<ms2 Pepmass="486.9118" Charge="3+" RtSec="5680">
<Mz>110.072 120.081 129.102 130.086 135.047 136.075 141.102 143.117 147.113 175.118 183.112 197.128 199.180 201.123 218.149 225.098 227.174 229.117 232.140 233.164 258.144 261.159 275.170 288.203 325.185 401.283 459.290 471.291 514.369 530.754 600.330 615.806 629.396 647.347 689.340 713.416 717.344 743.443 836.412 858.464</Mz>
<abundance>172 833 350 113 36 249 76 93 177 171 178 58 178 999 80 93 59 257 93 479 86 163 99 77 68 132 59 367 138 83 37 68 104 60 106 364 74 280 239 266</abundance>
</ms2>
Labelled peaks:
* 201.12 = a2
* 120.08 = immonium F
* 129.10 = y1-H2O
* 229.12 = b2
* 836.41 = y7
* 147.11 = y1
* 110.07 = immonium H
* 130.09 = y1-NH3
* 689.34 = y6
* 225.10 = int SH
* 258.14 = int AVS
* 530.75 = y9²⁺
* 218.15 = y2
* 615.81 = y11²⁺
* 459.29 = y4
Top hit: DLAVSHFDDLQAK, 99%
PTMs: none; Formula: C64H99N17O22; Explained intensity: 49%; Cleavages seen: 7 of 12; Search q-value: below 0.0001; Taxon: Saccharomyces cerevisiae; Neutral mass: 1457.714 Da; Order not fixed by the main ion series: D1-L2, A3-V4, S5-H6, L10-Q11

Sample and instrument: Organism(s): Saccharomyces cerevisiae. Experimental condition: material: whole cell lysate, affinity pulldown eluate; medium: YPD; time: mid-exponential phase. Digestion protease: trypsin. Spectra from Q Exactive.